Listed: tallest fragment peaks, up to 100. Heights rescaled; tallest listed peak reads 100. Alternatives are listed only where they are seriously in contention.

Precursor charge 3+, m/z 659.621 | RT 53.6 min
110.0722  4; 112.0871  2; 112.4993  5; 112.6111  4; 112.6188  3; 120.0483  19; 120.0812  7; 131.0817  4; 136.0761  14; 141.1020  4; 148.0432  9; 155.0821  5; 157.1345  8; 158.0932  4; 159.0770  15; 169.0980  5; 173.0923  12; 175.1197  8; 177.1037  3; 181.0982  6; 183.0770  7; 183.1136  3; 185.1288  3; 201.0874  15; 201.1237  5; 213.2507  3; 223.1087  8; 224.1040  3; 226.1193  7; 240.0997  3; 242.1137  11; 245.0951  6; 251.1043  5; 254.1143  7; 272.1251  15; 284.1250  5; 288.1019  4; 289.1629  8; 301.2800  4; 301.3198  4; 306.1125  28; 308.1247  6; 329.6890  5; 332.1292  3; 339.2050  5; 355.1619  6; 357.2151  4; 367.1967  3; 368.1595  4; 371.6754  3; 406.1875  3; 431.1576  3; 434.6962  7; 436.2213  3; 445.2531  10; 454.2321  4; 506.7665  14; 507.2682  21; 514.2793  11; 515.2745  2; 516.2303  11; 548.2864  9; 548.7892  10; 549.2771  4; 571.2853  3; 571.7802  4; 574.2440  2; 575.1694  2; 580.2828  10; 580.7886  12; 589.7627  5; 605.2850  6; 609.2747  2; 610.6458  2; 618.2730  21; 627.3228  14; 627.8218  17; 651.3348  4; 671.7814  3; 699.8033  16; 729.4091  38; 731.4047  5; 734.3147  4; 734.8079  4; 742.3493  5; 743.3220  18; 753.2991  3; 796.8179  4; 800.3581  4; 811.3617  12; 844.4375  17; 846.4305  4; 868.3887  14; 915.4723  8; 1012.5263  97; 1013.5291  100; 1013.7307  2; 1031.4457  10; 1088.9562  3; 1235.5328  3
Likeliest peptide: unknown

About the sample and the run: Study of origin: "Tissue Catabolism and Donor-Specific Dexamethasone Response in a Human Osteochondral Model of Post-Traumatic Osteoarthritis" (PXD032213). The sample was sourced from Homo sapiens. Conditions of this sample: material: articular cartilage; clinical group: normal (Collins grade 0-1); treatment: no treatment; time: 21 days culture; medium: low-glucose phenol red-free DMEM. Protein cleavage by trypsin. Acquisition details: instrument Q Exactive HF-X, fragmentation HCD.